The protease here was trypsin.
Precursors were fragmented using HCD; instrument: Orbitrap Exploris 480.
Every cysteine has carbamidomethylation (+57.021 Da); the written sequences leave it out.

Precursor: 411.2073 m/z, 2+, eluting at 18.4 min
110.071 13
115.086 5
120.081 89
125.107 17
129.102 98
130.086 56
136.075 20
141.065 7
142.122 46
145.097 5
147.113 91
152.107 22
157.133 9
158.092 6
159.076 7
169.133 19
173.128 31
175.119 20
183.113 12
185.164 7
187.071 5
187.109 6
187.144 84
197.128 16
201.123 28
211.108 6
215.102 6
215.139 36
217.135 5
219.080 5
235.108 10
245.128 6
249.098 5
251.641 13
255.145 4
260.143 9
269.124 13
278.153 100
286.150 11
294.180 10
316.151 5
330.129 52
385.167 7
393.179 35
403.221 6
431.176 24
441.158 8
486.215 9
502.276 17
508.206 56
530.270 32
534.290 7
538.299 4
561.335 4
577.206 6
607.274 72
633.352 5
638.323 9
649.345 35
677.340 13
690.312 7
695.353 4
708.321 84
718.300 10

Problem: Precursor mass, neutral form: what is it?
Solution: 820.400 Da, from (m/z − 1.00728) × 2.

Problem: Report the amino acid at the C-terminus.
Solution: Residue: lysine (K).

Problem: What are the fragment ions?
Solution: 129.102 y1-H2O, 130.086 y1-NH3, 147.113 y1, 173.128 internal-TV-CO, 183.113 internal-TV-H2O, 187.109 internal-VD-CO, 187.144 a2, 197.128 b2-H2O, 201.123 internal-TV, 215.102 internal-VD, 215.139 b2, 260.143 y2-H2O, 278.153 y2, 316.151 internal-TVD, 330.129 internal-VDD, 393.179 y3, 431.176 internal-TVDD, 508.206 y4, 607.274 y5, 690.312 y6-H2O, 708.321 y6

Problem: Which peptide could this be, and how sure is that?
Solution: LTVDDMK
Est. probability: 0.99

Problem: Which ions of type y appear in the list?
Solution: y1, y2, y3, y4, y5 and y6.

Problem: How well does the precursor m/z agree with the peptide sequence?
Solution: Calculated m/z 411.2073 implies an error of 0.0 ppm.

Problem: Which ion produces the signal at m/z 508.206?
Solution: m/z 508.206 is due to y4, that is, the last 4 residues (DDMK), charge 1+.